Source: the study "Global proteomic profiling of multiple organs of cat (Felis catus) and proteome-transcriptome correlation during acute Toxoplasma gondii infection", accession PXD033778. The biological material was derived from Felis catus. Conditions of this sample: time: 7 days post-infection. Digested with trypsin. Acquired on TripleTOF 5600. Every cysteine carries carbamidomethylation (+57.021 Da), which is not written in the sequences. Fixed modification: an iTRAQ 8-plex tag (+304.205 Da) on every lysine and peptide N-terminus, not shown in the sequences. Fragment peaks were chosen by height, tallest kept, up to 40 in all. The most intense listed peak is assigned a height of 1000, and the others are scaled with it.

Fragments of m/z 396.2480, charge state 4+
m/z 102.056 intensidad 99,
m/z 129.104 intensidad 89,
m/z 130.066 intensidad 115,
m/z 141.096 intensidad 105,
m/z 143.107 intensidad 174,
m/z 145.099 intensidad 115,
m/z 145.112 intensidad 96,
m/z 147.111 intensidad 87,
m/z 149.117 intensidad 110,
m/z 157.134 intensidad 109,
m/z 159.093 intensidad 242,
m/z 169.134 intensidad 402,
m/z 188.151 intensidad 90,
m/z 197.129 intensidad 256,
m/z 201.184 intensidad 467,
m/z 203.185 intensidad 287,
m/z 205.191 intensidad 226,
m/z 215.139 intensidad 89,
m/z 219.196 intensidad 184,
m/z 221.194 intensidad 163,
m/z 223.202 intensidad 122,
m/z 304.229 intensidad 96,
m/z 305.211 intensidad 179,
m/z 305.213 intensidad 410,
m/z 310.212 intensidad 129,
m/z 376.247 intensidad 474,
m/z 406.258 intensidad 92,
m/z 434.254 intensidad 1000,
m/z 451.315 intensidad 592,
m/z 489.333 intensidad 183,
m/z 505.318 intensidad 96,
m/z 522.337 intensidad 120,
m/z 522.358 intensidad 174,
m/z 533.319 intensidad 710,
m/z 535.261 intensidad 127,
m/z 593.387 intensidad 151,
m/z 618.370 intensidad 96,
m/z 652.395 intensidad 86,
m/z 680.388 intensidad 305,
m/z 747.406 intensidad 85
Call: EVFPVLAAK - confident, 99%
PTMs: only the fixed ones; Elemental formula: C61[13C]14H124N16[15N]2O18; Calculated monoisotopic mass: 1580.9751 Da; Precursor error: -7.7 ppm; Bonds covered: 6 of 8; Organism: Felis catus
Fragment matches: b1 = 434.254; b2 = 533.319; y1 = 451.315; b3 = 680.388; cleaved tag = 305.211; y2 = 522.358; y3 = 593.387; PVL internal = 310.212; imm. E = 102.056; a2 = 505.318; a1 = 406.258; a3 = 652.395